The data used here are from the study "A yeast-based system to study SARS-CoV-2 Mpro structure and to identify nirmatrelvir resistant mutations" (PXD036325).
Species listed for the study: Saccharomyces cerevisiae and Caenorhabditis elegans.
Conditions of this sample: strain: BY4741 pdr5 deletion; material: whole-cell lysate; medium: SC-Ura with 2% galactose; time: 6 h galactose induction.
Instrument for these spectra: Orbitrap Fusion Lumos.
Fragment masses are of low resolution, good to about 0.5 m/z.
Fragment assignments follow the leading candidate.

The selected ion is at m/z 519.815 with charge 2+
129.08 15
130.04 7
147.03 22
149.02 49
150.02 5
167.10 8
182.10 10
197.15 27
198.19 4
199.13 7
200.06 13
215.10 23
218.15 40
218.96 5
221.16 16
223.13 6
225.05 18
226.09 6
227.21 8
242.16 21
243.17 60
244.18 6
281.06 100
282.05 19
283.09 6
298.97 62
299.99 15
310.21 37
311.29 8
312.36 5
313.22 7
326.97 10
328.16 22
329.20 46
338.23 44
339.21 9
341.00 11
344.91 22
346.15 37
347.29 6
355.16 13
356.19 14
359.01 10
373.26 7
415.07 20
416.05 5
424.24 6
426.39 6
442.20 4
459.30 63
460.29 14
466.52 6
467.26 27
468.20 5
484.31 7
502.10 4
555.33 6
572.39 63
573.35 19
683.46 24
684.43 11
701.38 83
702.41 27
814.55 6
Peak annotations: 147.03 y1 +K; 218.15 y2 +A; 346.15 y3 +Q; 459.30 y4 +L; 572.39 y5 +L; 701.38 y6 +E; 814.55 y7 +I; 225.05 b2 +[Ammonia-loss]-QL; 338.23 b3 +I; 467.26 b4 +E; 129.08 y1-H2O; 200.06 y2-H2O; 328.16 y3-H2O; 329.20 y3-NH3; 442.20 y4-NH3; 555.33 y5-NH3; 197.15 a2; 310.21 a3; 460.29 y4 iso1; 468.20 b4 iso1; 573.35 y5 iso1; 702.41 y6 iso1
Plausible peptides: {"[Ammonia-loss]-QLIELLQAK": 0.99}
Modifications: ammonia loss on the N-terminus; Chemical formula: C48H83N11O14; Monoisotopic mass: 1037.6121 Da; Explained intensity: 49%; Bond coverage: 7 of 8; Order not fixed by the main ion series: Q1-L2